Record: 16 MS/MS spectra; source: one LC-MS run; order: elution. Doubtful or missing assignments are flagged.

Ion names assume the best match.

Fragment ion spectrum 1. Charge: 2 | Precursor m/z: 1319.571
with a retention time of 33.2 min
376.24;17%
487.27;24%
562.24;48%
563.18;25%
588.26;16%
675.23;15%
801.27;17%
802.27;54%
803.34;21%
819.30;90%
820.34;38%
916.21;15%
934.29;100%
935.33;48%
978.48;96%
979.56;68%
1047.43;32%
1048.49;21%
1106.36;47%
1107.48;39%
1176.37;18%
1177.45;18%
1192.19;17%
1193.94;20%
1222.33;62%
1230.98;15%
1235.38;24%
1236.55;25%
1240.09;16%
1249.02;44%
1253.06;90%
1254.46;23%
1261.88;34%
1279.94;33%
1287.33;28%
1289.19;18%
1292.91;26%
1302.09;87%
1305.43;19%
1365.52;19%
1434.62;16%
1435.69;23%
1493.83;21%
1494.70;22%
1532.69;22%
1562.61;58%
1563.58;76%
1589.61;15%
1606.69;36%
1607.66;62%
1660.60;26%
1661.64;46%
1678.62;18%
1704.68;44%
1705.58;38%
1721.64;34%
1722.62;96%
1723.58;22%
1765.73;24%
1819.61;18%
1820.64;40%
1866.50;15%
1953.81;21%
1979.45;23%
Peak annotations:
y1 376.24
y3 562.24
y5 819.30
y6 934.29
y8 1106.36
y9 1235.38
y12 1660.60
b3 487.27
b4 588.26
b5 675.23
b8 978.48
b12 1532.69
b13 1589.61
b14 1704.68
b15 1819.61
y5-18 801.27
y6-18 916.21
y12-98 1562.61
b9-98 1047.43
b10-98 1176.37
b11-98 1305.43
b12-98 1434.62
b14-98 1606.69
b15-98 1721.64
y5 iso1 820.34
y6 iso1 935.33
b8 iso1 979.56
b9-98 iso1 1048.49
y8 iso1 1107.48
b14 iso1 1705.58
Likeliest peptide: (+229.16)-TGVTSTSDS(+79.97)EEEGDDQEGEK(+229.16) 0.90
Protein match: PC4 and SFRS1-interacting protein (PSIP1, O75475)
Position in protein: 267-286
Neutral mass: 2637.127 Da

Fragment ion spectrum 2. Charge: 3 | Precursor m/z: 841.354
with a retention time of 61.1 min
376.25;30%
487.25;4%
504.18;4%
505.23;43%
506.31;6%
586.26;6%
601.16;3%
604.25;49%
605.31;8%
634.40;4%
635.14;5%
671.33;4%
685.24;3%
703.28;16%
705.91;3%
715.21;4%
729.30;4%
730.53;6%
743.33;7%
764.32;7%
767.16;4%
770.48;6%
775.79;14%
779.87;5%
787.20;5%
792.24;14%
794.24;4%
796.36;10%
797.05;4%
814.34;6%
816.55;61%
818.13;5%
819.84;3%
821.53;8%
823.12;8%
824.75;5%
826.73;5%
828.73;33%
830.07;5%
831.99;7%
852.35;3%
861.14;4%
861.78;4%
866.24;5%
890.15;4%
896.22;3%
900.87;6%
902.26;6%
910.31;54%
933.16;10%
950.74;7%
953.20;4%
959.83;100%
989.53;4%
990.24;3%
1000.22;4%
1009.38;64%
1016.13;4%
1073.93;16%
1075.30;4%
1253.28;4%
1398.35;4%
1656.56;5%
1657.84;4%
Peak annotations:
y1 376.25
y2 505.23
y3 604.25
y4 703.28
b9(2+) 635.14
b10 1398.35
b11(2+) 764.32
b12 1656.56
b12(2+) 828.73
b13(2+) 910.31
b14(2+) 959.83
b15(2+) 1009.38
b16(2+) 1073.93
y2-18 487.25
b11-98(2+) 715.21
b12-98(2+) 779.87
b13-98(2+) 861.14
y2 iso1 506.31
y3 iso1 605.31
Likeliest peptide: (+229.16)-TADS(+79.97)SS(+79.97)SEDEEEYVVEK(+229.16) 0.30; alternatively (+229.16)-TADS(+79.97)SSS(+79.97)EDEEEYVVEK(+229.16) 0.25; alternatively (+229.16)-TADS(+79.97)S(+79.97)SSEDEEEYVVEK(+229.16) 0.20; alternatively (+229.16)-T(+79.97)ADSSS(+79.97)SEDEEEYVVEK(+229.16) 0.05
Protein match: Chromobox protein homolog 5 (CBX5, P45973)
Position in protein: 8-24
Neutral mass: 2521.040 Da

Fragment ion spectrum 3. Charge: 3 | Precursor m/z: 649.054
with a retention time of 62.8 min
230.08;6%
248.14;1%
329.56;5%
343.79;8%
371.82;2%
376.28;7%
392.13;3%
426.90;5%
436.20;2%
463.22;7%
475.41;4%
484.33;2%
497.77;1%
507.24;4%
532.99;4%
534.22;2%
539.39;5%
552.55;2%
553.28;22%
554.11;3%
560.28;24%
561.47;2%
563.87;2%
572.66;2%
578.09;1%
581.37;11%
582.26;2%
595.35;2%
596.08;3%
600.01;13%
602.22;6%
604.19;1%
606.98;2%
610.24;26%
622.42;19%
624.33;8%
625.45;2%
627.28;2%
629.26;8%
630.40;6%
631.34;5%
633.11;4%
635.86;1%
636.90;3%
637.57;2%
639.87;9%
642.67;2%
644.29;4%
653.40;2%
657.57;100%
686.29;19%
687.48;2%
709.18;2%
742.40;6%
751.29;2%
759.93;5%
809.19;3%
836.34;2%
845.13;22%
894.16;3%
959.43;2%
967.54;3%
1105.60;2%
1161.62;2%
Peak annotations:
y1 376.28
y2 463.22
y3 560.28
y10(2+) 809.19
b2 686.29
b2(2+) 343.79
b6 1105.60
b6(2+) 553.28
b7(2+) 610.24
y4-98 629.26
y5-98(2+) 371.82
y7-98 967.54
y7-98(2+) 484.33
y9-98 1161.62
y9-98(2+) 581.37
y10-98(2+) 759.93
b8-98(2+) 644.29
y3 iso1 561.47
b2 iso1 687.48
Likeliest peptide: (+229.16)-VK(+229.16)PPPQIS(+79.97)PSK(+229.16) 0.95
Protein match: BCAS3 microtubule associated cell migration factor (BCAS3, Q9H6U6)
Position in protein: 563-573
Neutral mass: 1944.140 Da

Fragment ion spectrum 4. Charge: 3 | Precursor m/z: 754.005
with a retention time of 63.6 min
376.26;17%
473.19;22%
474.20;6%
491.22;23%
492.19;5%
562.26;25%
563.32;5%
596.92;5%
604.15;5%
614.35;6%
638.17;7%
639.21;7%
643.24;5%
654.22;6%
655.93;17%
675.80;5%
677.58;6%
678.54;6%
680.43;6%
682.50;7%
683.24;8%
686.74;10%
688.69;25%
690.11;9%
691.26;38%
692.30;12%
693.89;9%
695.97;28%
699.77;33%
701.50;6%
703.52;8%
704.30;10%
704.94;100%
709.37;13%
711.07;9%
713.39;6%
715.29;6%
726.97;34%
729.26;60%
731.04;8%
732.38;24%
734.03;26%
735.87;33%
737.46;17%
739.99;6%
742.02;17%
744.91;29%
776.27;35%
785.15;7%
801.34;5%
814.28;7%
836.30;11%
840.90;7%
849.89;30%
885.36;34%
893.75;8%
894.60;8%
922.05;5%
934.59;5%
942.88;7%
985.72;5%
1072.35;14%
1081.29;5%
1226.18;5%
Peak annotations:
y1 376.26
y2 491.22
y3 562.26
y4 691.26
b2 473.19
b5 814.28
b11(2+) 735.87
b12(2+) 785.15
b13(2+) 849.89
b14(2+) 885.36
b15(2+) 942.88
b10-98(2+) 643.24
b10-18(2+) 683.24
b11-18(2+) 726.97
b12-18(2+) 776.27
b13-18(2+) 840.90
b14-98(2+) 836.30
y2 iso1 492.19
y3 iso1 563.32
Likeliest peptide: (+229.16)-DQPPFGDS(+79.97)DDSVEADK(+229.16) 0.85
Protein match: Mediator of DNA damage checkpoint protein 1 (MDC1, Q14676)
Position in protein: 488-503
Neutral mass: 2258.993 Da

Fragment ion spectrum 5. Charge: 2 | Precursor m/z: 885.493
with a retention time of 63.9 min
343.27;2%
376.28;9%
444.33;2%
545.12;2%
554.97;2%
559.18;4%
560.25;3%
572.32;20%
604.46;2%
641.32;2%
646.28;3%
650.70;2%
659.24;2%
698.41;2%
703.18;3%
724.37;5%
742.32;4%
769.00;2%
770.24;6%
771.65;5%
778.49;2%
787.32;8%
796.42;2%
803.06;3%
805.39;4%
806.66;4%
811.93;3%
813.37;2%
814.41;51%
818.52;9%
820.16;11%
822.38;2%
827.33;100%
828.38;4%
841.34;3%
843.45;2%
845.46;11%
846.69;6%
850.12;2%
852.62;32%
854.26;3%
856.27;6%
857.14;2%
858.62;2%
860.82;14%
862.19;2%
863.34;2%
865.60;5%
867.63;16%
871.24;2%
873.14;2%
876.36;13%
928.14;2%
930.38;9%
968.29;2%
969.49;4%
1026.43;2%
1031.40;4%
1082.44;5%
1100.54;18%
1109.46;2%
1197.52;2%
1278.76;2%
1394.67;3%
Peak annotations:
y1 376.28
y3 572.32
b3 545.12
b4 646.28
b5 703.18
b7 930.38
b8 1031.40
b11 1394.67
y4-98 641.32
y5-98 742.32
y6-98 841.34
y7-98 969.49
y8-98 1026.43
b6-18 813.37
b6-17 814.41
b9-98 1100.54
b10-98 1197.52
prec-18(2+) 876.36
Likeliest peptide: (+229.16)-LTTTGQVTS(+79.97)PVK(+229.16) 0.90; alternatively (+229.16)-LTTTGQVT(+79.97)SPVK(+229.16) 0.05
Protein match: DNA ligase 3 (LIG3, P49916)
Position in protein: 202-213
Neutral mass: 1768.971 Da

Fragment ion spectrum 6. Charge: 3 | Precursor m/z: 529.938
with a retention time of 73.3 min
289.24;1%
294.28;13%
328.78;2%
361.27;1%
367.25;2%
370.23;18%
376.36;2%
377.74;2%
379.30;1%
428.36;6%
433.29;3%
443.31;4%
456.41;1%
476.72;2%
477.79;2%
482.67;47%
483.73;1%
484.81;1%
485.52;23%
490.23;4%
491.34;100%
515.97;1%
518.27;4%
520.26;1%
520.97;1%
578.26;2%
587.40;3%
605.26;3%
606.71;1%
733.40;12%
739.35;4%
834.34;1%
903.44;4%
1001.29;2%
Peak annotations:
y2 433.29
y3 490.23
y4(2+) 294.28
y6(2+) 428.36
b4 733.40
y5-98(2+) 328.78
y7-98(2+) 443.31
b6-98 903.44
Likeliest peptide: (+229.16)-MPFQTS(+79.97)PGGK(+229.16) 0.99
Protein match: Methyl-CpG-binding protein 2 (MECP2, P51608)
Position in protein: 224-233
Neutral mass: 1586.792 Da

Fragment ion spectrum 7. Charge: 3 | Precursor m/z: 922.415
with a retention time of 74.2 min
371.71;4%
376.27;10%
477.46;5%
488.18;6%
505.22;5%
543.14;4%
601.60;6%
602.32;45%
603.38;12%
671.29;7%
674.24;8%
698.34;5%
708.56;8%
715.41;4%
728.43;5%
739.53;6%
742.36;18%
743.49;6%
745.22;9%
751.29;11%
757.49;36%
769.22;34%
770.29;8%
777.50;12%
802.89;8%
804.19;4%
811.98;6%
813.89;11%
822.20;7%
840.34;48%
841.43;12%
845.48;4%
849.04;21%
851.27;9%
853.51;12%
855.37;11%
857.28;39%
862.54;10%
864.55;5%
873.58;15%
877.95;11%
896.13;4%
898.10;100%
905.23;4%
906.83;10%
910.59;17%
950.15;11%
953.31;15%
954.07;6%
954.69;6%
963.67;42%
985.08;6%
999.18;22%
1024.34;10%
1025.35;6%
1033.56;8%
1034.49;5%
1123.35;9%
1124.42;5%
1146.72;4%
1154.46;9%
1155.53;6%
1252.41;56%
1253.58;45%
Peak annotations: nothing assigned
Likeliest peptide: unassigned
Neutral mass: 2764.223 Da

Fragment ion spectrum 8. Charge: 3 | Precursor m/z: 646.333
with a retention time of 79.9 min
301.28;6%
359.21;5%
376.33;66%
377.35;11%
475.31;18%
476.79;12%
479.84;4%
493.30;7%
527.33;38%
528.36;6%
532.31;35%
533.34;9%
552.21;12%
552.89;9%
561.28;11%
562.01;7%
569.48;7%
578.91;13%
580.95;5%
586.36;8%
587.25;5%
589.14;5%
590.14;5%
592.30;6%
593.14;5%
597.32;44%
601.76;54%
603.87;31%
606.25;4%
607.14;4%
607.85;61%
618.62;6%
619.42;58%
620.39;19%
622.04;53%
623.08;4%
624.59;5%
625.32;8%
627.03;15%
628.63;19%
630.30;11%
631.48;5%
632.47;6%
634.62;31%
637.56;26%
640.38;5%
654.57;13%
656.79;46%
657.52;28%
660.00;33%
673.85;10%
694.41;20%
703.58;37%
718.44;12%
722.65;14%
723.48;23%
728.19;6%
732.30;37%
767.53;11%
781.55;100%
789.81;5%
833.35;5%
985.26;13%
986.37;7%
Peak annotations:
y1 376.33
y2 475.31
y3 532.31
y4 619.42
y5 718.44
y7(2+) 476.79
b1 301.28
b4 728.19
b7 985.26
b7(2+) 493.30
b10(2+) 660.00
b11(2+) 703.58
b13(2+) 781.55
y9-18(2+) 552.89
b4-98 630.30
b9-98(2+) 561.28
b11-98(2+) 654.57
b11-18(2+) 694.41
b12(2+) or b13-98(2+) 732.30
y1 iso1 377.35
y4 iso1 620.39
b4-98 iso1 631.48
b7 iso1 986.37
Likeliest peptide: (+229.16)-APS(+79.97)YSGLSM(+15.99)VSGVK(+229.16) 0.65; alternatively (+229.16)-APSYS(+79.97)GLSM(+15.99)VSGVK(+229.16) 0.30
Protein match: Spastin (SPAST, Q9UBP0)
Position in protein: 266-279
Neutral mass: 1935.977 Da

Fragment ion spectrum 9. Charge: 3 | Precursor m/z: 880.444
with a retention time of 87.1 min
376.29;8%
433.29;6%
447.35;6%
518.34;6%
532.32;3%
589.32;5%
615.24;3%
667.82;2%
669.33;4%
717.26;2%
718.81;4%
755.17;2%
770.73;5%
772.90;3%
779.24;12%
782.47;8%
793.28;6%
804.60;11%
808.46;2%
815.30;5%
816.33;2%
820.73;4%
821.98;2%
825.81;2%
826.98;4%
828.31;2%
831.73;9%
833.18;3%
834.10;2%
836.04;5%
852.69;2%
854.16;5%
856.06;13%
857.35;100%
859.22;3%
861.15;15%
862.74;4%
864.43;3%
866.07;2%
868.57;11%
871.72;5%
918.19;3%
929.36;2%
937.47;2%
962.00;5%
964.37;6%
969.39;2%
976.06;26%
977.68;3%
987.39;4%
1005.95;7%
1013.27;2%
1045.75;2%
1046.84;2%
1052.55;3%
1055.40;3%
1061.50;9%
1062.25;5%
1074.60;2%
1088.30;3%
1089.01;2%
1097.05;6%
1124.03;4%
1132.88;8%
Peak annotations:
y1 376.29
y2 447.35
y3 518.34
y4 589.32
y6 804.60
y15(2+) 831.73
b8 1074.60
b15(2+) 861.15
b17(2+) 962.00
b19(2+) 1061.50
b20(2+) 1097.05
Likeliest peptide: (+229.16)-VSS(+79.97)PLPSPSAMTDAANSQAAAK(+229.16) 0.55; alternatively (+229.16)-VSSPLPS(+79.97)PSAMTDAANSQAAAK(+229.16) 0.20; alternatively (+229.16)-VS(+79.97)SPLPSPSAMTDAANSQAAAK(+229.16) 0.10
Protein match: Transcriptional repressor p66-beta (GATAD2B, Q8WXI9)
Position in protein: 332-353
Neutral mass: 2638.310 Da

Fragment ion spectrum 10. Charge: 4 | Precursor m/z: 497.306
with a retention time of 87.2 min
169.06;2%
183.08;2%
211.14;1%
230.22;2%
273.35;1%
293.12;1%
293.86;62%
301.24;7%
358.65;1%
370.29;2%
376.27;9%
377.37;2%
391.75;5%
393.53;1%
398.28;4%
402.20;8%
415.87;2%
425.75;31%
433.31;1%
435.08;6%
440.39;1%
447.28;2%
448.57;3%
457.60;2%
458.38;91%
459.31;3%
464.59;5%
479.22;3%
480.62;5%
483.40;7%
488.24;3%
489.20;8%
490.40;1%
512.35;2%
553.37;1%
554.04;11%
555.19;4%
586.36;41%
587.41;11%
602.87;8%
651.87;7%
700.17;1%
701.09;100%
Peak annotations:
y1 376.27
y2 489.20
y3 586.36
y3(2+) 293.86
y5(2+) 391.75
b8(2+) 701.09
b6-98(2+) 554.04
y1 iso1 377.37
y2 iso1 490.40
Likeliest peptide: (+229.16)-K(+229.16)EPPLT(+79.97)PVPLK(+229.16) 0.99
Protein match: DNA polymerase alpha catalytic subunit (POLA1, P09884)
Position in protein: 214-224
Neutral mass: 1985.195 Da

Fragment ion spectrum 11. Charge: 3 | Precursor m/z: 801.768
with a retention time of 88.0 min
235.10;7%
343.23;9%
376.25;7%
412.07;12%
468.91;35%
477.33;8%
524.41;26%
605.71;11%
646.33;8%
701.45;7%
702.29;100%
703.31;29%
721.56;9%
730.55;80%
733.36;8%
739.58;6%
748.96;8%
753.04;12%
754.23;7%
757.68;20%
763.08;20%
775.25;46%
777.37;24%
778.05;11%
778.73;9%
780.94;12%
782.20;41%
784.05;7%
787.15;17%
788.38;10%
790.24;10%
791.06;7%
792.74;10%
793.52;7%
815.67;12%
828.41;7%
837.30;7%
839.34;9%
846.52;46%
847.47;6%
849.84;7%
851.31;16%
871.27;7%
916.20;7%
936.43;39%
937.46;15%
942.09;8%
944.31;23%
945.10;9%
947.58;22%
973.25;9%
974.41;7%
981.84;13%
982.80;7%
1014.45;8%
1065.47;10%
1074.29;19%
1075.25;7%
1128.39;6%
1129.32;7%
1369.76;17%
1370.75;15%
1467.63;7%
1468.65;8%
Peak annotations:
y1 376.25
y2 477.33
y4 702.29
y5 839.34
y6 936.43
y6(2+) 468.91
y10(2+) 646.33
y12(2+) 730.55
y13(2+) 787.15
y14(2+) 815.67
y16(2+) 947.58
b1 343.23
b6 944.31
b12 1467.63
y13-18(2+) 778.05
y17-98(2+) 981.84
b2-98 412.07
b5-98 733.36
b6-98 846.52
b10-98 1128.39
b12-98 1369.76
b14(2+) or b15-98(2+) 851.31
y4 iso1 703.31
b6-98 iso1 847.47
y6 iso1 937.46
b12-98 iso1 1370.75
b12 iso1 1468.65
Likeliest peptide: (+229.16)-IS(+79.97)TYGLPAGGIQPHPQTK(+229.16) 0.90; alternatively (+229.16)-IST(+79.97)YGLPAGGIQPHPQTK(+229.16) 0.10
Protein match: CD2-associated protein (CD2AP, Q9Y5K6)
Position in protein: 85-102
Neutral mass: 2402.282 Da

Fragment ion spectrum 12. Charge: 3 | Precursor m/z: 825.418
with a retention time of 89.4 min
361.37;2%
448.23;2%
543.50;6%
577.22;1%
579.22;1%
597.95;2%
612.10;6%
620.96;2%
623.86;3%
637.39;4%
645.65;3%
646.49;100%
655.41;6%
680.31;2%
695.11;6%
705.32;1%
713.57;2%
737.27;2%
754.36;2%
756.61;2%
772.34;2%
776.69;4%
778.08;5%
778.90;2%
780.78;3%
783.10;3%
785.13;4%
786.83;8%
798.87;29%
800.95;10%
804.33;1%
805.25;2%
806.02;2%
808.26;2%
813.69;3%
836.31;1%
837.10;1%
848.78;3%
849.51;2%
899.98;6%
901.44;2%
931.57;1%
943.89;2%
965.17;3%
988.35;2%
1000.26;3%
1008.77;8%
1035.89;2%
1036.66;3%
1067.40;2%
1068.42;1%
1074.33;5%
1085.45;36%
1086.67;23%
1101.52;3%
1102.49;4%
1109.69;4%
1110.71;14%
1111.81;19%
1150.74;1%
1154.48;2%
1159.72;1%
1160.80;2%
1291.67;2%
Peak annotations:
y9 988.35
y10(2+) 543.50
b1 361.37
b4 680.31
b5 737.27
b8(2+) 612.10
y13-98(2+) 785.13
y17-98(2+) 965.17
y18-98(2+) 1008.77
b9-98 1291.67
b9-98(2+) 646.49
b10-98(2+) 695.11
b12-98(2+) 786.83
b18-98(2+) 1101.52
y10 or b17(2+) 1085.45
Likeliest peptide: (+229.16)-MSMTGAGK(+229.16)S(+79.97)PPSVQSLAMR 0.98
Protein match: Histone-lysine N-methyltransferase EHMT2 (EHMT2, Q96KQ7)
Position in protein: 132-150
Neutral mass: 2473.232 Da

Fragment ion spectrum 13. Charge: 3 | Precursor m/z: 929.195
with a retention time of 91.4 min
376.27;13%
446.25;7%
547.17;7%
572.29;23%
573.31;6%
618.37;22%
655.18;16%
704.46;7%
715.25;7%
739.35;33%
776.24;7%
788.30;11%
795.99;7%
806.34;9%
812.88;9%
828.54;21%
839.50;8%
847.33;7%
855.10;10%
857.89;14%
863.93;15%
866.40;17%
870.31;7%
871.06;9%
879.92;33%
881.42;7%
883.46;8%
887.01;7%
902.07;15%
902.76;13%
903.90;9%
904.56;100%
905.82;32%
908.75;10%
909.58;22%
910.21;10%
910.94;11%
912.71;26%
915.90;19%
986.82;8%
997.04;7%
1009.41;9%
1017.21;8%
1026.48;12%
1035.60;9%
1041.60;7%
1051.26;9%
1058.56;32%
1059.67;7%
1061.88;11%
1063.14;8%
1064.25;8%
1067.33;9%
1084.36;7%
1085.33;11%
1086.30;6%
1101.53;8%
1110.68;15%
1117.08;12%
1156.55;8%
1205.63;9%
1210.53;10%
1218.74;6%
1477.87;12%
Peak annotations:
y1 376.27
y3 572.29
y5 1110.68
y8(2+) 704.46
y10(2+) 788.30
b2 446.25
b3 547.17
b4 618.37
b5 715.25
b6 828.54
b16(2+) 1017.21
b19(2+) 1205.63
y10-98 1477.87
y11-98(2+) 795.99
b7-18 881.42
b17-98(2+) 1058.56
y3 iso1 573.31
Likeliest peptide: (+229.16)-SETAPLAPTIPAPAEK(+229.16)T(+79.97)PVK(+229.16) 0.99
Protein match: Histone H1.3 (H1-3, P16402)
Position in protein: 2-21
Neutral mass: 2784.563 Da

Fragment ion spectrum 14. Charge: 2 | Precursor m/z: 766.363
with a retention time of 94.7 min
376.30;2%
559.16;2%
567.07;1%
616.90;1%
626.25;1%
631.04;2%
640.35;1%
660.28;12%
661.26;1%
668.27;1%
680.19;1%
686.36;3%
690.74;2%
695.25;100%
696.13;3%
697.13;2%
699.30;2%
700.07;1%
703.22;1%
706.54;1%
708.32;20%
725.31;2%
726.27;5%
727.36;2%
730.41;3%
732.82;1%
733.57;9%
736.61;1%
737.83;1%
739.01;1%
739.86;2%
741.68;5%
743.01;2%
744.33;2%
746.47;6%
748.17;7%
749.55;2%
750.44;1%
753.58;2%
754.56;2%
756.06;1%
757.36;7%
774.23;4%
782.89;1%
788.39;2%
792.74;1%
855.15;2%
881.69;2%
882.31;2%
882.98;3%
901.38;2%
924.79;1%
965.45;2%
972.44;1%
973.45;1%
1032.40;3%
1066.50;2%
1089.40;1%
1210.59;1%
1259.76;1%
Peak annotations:
b4 660.28
b6 901.38
b7 1032.40
y6-18 726.27
y7-98 774.23
prec-18(2+) 757.36
b4 iso1 661.26
y6-18 iso1 727.36
Likeliest peptide: (+229.16)-AMLDQLMGTS(+79.97)R 0.55; alternatively (+229.16)-AMLDQLMGT(+79.97)SR 0.35
Protein match: Putative RNA-binding protein Luc7-like 2 (LUC7L2, Q9Y383)
Position in protein: 9-19
Neutral mass: 1530.711 Da

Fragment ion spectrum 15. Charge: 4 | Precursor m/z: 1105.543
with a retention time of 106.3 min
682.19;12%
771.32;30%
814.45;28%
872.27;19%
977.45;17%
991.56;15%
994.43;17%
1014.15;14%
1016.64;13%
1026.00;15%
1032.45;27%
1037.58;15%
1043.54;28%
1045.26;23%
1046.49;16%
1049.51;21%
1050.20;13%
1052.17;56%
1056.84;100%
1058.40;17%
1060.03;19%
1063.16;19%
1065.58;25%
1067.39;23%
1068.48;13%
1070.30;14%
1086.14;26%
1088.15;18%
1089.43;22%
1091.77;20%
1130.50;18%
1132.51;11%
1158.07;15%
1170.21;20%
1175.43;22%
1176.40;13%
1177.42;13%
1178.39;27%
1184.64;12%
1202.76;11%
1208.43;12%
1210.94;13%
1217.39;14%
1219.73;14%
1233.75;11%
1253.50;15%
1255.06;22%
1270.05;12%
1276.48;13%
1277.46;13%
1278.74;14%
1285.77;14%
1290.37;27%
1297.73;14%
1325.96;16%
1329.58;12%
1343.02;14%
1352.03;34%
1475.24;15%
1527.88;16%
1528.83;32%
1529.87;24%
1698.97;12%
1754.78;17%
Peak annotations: nothing assigned
Likeliest peptide: none found
Neutral mass: 4418.143 Da

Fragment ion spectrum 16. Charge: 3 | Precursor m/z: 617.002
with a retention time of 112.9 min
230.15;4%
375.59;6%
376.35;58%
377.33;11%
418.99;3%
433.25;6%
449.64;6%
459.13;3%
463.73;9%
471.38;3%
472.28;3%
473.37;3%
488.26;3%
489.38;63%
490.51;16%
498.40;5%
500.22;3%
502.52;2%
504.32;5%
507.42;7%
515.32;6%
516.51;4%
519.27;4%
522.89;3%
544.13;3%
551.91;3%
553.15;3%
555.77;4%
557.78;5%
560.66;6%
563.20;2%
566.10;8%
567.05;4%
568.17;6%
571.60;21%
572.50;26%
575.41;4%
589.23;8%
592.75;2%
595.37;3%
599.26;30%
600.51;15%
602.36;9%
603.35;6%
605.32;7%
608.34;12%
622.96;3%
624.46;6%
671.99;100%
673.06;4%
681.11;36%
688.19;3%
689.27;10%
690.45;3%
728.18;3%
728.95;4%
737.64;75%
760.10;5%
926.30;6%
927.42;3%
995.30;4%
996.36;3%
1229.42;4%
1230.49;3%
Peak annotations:
y1 376.35
y2 489.38
y3 602.36
y4 689.27
b3 515.32
b6 926.30
b6(2+) 463.73
b9(2+) 624.46
b10(2+) 681.11
b11(2+) 737.64
y2-17 472.28
b8-18(2+) 571.60
b10-18(2+) 671.99
y1 iso1 377.33
y2 iso1 490.51
y4 iso1 690.45
b6 iso1 927.42
Likeliest peptide: (+229.16)-DAVS(+79.97)PFSFSLLK(+229.16) 0.99
Protein match: Serine/threonine-protein phosphatase 6 regulatory ankyrin repeat subunit C (ANKRD52, Q8NB46)
Position in protein: 1025-1036
Neutral mass: 1847.984 Da

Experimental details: Species sampled: Homo sapiens. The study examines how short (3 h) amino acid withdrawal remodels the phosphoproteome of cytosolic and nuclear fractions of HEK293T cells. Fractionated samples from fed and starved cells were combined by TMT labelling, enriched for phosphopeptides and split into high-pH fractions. Experimental condition: strain: HEK293T; material: cells; extract: phosphopeptide enrichment (Fe-NTA); fraction: 1. The sample was digested using trypsin. Precursors were fragmented using CID; instrument: Orbitrap Fusion Lumos. Fragment masses are of low resolution, good to about 0.5 m/z.